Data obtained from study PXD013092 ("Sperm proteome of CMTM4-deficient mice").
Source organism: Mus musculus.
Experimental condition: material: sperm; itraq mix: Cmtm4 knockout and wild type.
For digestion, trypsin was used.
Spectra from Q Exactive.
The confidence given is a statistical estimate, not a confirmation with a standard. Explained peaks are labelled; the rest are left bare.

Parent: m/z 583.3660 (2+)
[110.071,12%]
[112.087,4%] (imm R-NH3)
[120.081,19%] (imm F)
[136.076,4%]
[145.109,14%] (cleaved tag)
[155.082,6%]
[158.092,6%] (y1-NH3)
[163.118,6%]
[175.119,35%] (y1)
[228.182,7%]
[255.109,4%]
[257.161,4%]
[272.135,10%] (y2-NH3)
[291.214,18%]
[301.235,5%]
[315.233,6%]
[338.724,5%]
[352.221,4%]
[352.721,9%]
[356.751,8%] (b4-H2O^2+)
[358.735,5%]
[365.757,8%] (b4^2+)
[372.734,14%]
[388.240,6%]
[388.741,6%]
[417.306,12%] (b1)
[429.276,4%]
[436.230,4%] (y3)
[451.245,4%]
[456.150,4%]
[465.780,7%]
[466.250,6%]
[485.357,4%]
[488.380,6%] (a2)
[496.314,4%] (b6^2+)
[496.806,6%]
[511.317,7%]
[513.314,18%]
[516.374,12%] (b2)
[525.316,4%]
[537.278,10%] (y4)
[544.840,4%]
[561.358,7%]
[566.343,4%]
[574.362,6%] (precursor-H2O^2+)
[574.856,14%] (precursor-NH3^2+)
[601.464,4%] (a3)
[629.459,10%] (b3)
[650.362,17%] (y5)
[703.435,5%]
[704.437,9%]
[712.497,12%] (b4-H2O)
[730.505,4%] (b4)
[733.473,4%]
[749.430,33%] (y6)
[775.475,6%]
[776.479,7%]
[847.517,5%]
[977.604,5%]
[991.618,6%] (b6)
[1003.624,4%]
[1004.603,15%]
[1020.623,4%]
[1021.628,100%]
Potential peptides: {"(itraq4)-K(itraq4)VITFNR": "near certain, 99%"}
Molecular formula: C48[13C]6H92N14[15N]2O12
Calculated mass: 1164.7223 Da
Backbone bonds with an ion: 5 of 6
Protein's organism: Mus musculus
Measured neutral mass: 1164.717 Da
Order taken from the database: F5-N6